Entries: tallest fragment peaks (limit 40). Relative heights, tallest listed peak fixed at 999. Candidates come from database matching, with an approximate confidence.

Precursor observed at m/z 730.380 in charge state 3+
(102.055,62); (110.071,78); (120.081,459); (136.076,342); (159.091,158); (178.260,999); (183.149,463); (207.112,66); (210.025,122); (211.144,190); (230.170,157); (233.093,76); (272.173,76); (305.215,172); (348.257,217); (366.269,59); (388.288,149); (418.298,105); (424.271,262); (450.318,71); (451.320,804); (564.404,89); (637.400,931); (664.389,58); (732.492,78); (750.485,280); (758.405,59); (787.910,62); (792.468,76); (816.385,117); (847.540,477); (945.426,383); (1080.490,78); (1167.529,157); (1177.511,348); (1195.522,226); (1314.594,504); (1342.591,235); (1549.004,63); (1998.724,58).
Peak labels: 637.400 y(2); 451.320 y(1); 1314.594 a(12); 847.540 y(4); 183.149 internal PL-CO; 120.081 Imm-F; 945.426 b(9); 1177.511 b(11)-H2O; 136.076 Imm-Y; 750.485 y(3); 424.271 y(4)^2; 1342.591 b(12); 1195.522 b(11); 211.144 internal PL; 305.215 tag ion; 159.091 Imm-W; 1167.529 a(11); 816.385 b(8); 102.055 a(1)
Ranked matches:
#1 ETDRGVSAEYSFPLWK(tmtpro): high
Modifications: a TMTpro tag on K16; Molecular formula: C94[13C]7H150N22[15N]2O30; Theoretical neutral mass: 2188.1125 Da; Intensity explained: 70%; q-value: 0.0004; Protein's organism: Mus musculus; Neutral mass: 2188.118 Da; Order taken from the database: E1-A8, Y10-S11

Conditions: The sample comes from Mus musculus. Conditions of this sample: material: heart. The digestion used trypsin. Acquisition: HCD on Orbitrap Fusion Lumos.